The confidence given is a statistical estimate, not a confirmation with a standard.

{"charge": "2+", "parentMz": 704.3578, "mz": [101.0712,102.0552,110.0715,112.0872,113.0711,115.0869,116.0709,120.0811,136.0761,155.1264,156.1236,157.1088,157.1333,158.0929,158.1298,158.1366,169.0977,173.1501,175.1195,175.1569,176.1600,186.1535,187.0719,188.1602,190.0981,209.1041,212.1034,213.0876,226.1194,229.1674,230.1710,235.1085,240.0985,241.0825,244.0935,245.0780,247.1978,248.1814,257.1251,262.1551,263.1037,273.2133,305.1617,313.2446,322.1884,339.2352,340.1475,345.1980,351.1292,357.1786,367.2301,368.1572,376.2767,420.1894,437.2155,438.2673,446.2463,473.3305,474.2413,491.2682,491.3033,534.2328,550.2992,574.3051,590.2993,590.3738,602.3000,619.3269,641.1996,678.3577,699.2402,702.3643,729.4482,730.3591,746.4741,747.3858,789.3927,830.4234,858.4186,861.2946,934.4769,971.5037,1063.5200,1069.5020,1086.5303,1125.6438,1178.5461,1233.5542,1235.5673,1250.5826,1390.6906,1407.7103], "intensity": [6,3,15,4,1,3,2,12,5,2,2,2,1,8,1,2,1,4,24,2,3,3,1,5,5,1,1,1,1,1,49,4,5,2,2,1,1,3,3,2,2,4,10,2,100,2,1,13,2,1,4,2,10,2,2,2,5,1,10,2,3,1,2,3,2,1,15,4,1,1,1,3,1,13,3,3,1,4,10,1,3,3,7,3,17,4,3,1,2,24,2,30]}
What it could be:
- [TMT6plex]-DEQQQLDFR	99%
Chemical formula: C57[13C]4H95N16[15N]O21; Matched intensity: 69%; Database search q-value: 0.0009; Protein match: Inactive tyrosine-protein kinase 7 (PTK7, Q13308); Position in protein: 836-844; Residues whose order the peaks leave open: none
Fragment annotation: y1 = 175.1195; y2 = 322.1884; y3 = 437.2155; y4 = 550.2992; y5 = 678.3577; y7 = 934.4769; y8 = 1063.5200; b1 = 345.1980; b2 = 474.2413; b3 = 602.3000; b4 = 730.3591; b5 = 858.4186; b6 = 971.5037; b7 = 1086.5303; y1-H2O = 157.1088; y1-NH3 = 158.0929; y2-NH3 = 305.1617; y3-NH3 = 420.1894; y6-NH3 = 789.3927; b7-NH3 = 1069.5020; a2 = 446.2463; a3 = 574.3051; a4 = 702.3643; a5 = 830.4234; p = 1407.7103; int. DF-CO = 235.1085; int. QQ = 257.1251; int. DF = 263.1037; int. QLD = 357.1786; Imm-Q = 101.0712; Imm-E = 102.0552; Imm-R-NH3 = 112.0872; Imm-F = 120.0811; intact tag = 230.1710

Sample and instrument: The material is from Homo sapiens. Sample details: strain: iPSC line with NKX2-1 GFP and SFTPC tdTomato reporters; material: iPSC-derived alveolar epithelial type 2 cells; genotype: doxycycline-inducible KRAS G12D in AAVS1; extract: whole proteome; tmt mix: doxycycline vs vehicle. Proteins were subjected to digestion with trypsin. Analysis was carried out on Q Exactive HF-X. Where isotope peaks gave a fragment's charge, it was converted to its singly charged m/z.